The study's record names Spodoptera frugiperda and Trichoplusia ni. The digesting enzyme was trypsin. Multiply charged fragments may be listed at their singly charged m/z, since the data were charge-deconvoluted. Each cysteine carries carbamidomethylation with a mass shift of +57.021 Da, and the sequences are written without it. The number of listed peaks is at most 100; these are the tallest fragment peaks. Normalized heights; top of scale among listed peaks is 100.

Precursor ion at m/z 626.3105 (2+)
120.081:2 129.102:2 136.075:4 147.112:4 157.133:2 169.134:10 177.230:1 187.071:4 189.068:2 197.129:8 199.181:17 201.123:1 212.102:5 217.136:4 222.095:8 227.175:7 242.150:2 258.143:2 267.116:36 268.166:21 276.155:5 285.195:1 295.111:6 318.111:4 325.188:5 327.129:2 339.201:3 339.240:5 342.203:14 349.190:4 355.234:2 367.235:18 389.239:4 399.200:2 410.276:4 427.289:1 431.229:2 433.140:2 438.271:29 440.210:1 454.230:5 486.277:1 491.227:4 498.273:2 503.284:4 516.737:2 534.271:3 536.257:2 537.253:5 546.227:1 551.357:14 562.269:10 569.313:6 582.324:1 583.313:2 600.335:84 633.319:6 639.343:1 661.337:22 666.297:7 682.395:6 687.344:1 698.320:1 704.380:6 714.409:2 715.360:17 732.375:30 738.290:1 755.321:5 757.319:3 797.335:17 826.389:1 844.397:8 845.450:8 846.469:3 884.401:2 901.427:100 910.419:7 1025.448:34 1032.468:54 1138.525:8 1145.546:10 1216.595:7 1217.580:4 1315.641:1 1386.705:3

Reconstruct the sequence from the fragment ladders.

With a charge of 2+, the precursor at m/z 626.3105 amounts to 1250.606 Da as a neutral molecule.

y ladder, read from the C-terminal end, beginning with water plus a proton (19.018):
y1 147.112: +128.094 = K
y3 349.190: +202.078 = a gap consistent with A + M, or D + S, or T + T
y5 537.253: +188.063 = a gap consistent with G + M, or S + T
y6 666.297: +129.044 = E
y7 797.335: +131.038 = M
y8 910.419: +113.084 = L/I
y9 1025.448: +115.029 = D
y10 1138.525: +113.077 = L/I
The whole peptide (MH+) lies 113.09 above the last y ion, matching L/I

From the N-terminus, the b series, with one proton (1.007) as its origin:
b2 227.175: +226.168 = perhaps L/I + L/I
b3 342.203: +115.028 = D

Partial sequence: LLDLME[188.063][202.078]K. L stands for leucine or isoleucine, which have the same mass.

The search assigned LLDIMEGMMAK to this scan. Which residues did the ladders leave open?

Gap 188.063 -> GM (188.062)
Gap 202.078 -> MA (202.078)
Its calculated mass is 1250.607 Da, and the precursor gives 1250.606.

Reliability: near certain
What each peak is: 147.112 = y1 | 349.190 = y3 | 537.253 = y5 | 666.297 = y6 | 797.335 = y7 | 910.419 = y8 | 1025.448 = y9 | 1138.525 = y10 | 227.175 = b2 | 342.203 = b3 | 129.102 = y1-H2O | 201.123 = y2-NH3 | 199.181 = a2